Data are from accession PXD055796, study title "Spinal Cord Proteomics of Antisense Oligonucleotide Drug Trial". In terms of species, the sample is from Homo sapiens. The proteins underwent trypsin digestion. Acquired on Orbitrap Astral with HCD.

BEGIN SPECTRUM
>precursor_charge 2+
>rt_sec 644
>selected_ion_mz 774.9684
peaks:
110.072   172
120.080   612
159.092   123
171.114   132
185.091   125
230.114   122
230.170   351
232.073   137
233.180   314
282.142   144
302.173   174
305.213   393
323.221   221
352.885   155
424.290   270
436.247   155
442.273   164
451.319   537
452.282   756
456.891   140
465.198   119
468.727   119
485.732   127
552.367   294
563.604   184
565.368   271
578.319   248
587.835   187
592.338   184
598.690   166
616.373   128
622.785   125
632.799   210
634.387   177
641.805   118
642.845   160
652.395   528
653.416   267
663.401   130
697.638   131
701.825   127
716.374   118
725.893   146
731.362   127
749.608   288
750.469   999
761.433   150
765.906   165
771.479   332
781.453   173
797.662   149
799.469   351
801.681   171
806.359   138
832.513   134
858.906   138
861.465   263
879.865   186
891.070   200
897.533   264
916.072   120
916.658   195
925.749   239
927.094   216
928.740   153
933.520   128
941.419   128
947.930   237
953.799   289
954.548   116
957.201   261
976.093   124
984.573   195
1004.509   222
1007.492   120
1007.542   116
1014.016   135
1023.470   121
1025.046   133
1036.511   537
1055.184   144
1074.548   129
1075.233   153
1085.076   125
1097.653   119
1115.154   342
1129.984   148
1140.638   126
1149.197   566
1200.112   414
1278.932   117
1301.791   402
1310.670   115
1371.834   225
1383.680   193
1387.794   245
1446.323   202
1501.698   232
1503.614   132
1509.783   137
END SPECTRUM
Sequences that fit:
1. [+304.2071]-FLSFPTTK[+304.2071]	99%
Mods: a TMTpro tag on the N-terminus and a TMTpro tag on K8
Calculated mass: 1547.9209 Da
Precursor mass error: +0.9 ppm
Matched intensity: 29%
Bonds covered: 7 of 7
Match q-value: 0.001
Precursor neutral mass: 1547.922 Da
Assignments:
750.47: y4
452.28: b1
120.08: Imm-F
451.32: y1
652.40: b3
305.21: tag ion
799.47: b4
552.37: y2
565.37: b2
424.29: a1
653.42: y3
897.53: y5
984.57: y6
634.39: b3-H2O
781.45: b4-H2O
1097.65: y7